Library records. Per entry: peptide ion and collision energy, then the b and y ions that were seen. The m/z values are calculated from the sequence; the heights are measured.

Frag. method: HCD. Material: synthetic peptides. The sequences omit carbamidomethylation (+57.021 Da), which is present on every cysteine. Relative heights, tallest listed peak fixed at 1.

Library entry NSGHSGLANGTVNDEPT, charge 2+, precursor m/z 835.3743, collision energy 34
120.0655   0.05 [y(1)]
202.0822   0.03 [b(2)]
217.1183   1.00 [y(2)]
396.1626   0.07 [b(4)]
483.1946   0.06 [b(5)]
540.2161   0.07 [b(6)]
653.3002   0.12 [b(7)]
706.3260   0.03 [y(14)++]
724.3373   0.11 [b(8)]
838.3802   0.06 [b(9)]
895.4017   0.04 [b(10)]
996.4493   0.05 [b(11)]
1095.5178   0.03 [b(12)]
1209.5607   0.02 [b(13)]
1324.5876   0.03 [b(14)]
1453.6302   0.05 [b(15)]

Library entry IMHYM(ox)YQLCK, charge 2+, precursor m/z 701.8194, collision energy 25
147.1128   0.04 [y(1)]
307.1435   0.15 [y(2)]
382.1907   0.20 [b(3)]
420.2275   0.05 [y(3)]
545.2541   0.03 [b(4)]
579.7571   1.00 [y(8)++]
645.2774   0.29 [y(9)++]
858.3848   0.06 [y(6)]
983.4114   0.04 [b(7)]
1021.4482   0.24 [y(7)]
1096.4955   0.11 [b(8)]
1158.5071   0.18 [y(8)]
1256.5261   0.04 [b(9)]

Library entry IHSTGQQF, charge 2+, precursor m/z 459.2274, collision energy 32
166.0863   1.00 [y(1)]
248.6293   0.02 [b(5)++]
251.1503   0.95 [b(2)]
294.1448   0.07 [y(2)]
312.6586   0.32 [b(6)++]
338.1823   0.32 [b(3)]
439.2299   0.16 [b(4)]
496.2514   0.61 [b(5)]
624.3100   0.70 [b(6)]
752.3686   0.19 [b(7)]

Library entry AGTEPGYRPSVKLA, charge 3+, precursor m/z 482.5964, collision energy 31
129.0659   0.07 [b(2)]
203.1390   0.15 [y(2)]
230.1135   0.11 [b(3)]
331.2340   0.06 [y(3)]
359.1561   0.03 [b(4)]
495.7902   0.08 [y(9)++]
544.3166   1.00 [y(10)++]
608.8379   0.07 [y(11)++]
659.3617   0.04 [y(12)++]
678.8671   0.08 [b(13)++]
687.8724   0.09 [y(13)++]
990.5731   0.02 [y(9)]
1087.6259   0.05 [y(10)]

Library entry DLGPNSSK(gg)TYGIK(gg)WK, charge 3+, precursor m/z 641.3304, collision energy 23
147.1128   0.02 [y(1)]
229.1183   0.22 [b(2)]
286.1397   0.08 [b(3)]
333.1921   0.04 [y(2)]
373.2214   0.01 [y(5)++]
454.7531   0.03 [y(6)++]
457.2223   0.02 [b(8)++]
497.2354   0.01 [b(5)]
507.7462   0.02 [b(9)++]
575.3300   0.08 [y(3)]
626.3458   0.02 [y(8)++]
669.8619   0.03 [y(9)++]
688.4141   0.04 [y(4)]
713.3779   0.04 [y(10)++]
745.4355   0.19 [y(5)]
770.3994   0.03 [y(11)++]
818.9257   0.31 [y(12)++]
847.4365   1.00 [y(13)++]
888.4392   0.01 [b(14)++]
908.4988   0.09 [y(6)]
1009.5466   0.04 [y(7)]
1014.4850   0.03 [b(9)]